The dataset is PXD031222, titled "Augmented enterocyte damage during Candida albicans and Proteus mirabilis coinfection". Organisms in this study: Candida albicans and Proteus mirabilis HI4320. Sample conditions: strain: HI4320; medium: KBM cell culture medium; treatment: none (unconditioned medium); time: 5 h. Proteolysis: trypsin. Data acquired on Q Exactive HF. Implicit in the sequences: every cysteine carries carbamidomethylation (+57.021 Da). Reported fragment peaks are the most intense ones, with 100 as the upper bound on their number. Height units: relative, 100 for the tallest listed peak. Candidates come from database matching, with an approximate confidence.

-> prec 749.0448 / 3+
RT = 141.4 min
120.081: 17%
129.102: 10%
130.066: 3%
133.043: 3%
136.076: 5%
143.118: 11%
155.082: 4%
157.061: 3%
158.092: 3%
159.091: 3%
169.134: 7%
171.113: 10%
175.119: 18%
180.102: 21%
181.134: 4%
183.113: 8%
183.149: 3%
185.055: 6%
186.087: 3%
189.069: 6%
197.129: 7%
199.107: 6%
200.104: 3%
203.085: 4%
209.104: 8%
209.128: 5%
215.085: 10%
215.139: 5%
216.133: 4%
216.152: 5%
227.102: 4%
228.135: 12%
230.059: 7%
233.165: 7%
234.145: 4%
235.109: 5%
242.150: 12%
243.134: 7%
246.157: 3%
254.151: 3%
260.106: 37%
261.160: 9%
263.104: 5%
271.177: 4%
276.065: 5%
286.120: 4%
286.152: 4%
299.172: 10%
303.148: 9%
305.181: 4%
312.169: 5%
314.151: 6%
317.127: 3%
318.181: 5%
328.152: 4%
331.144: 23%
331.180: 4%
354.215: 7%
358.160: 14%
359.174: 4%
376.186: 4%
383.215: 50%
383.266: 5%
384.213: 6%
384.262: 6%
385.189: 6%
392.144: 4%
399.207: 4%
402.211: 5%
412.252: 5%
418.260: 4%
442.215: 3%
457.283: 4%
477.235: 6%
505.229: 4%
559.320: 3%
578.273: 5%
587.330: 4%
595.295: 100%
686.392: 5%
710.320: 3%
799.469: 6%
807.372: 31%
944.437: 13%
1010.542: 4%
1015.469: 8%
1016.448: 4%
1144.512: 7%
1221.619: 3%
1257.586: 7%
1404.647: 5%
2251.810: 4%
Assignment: AGMAVGLAGLFLEAHPDPDHAR 0.99
Modified residues: none
Molecular formula: C99H153N29O29S
Calculated monoisotopic mass: 2244.1110 Da
Share of listed intensity explained: 58%
Organism: Proteus mirabilis
Residues whose order the peaks leave open: A1-M3, V5-F11, P18-D19
Assignments: [(175.119, "y1"), (246.157, "y2"), (383.215, "y3"), (595.295, "y5"), (710.320, "y6"), (807.372, "y7"), (944.437, "y8"), (1015.469, "y9"), (1144.512, "y10"), (1257.586, "y11"), (260.106, "b3"), (331.144, "b4"), (158.092, "y1-17"), (578.273, "y5-17"), (303.148, "a4"), (143.118, "internal-AV-28"), (171.113, "internal-AV"), (189.069, "internal-GM"), (203.085, "internal-MA"), (209.104, "internal-AH"), (215.139, "internal-LE-28"), (228.135, "internal-AVG"), (233.165, "internal-LF-28"), (242.150, "internal-GLA"), (243.134, "internal-LE"), (261.160, "internal-LF"), (299.172, "internal-GLAG"), (318.181, "internal-GLF"), (359.174, "internal-GMAV"), (120.081, "immonium F")]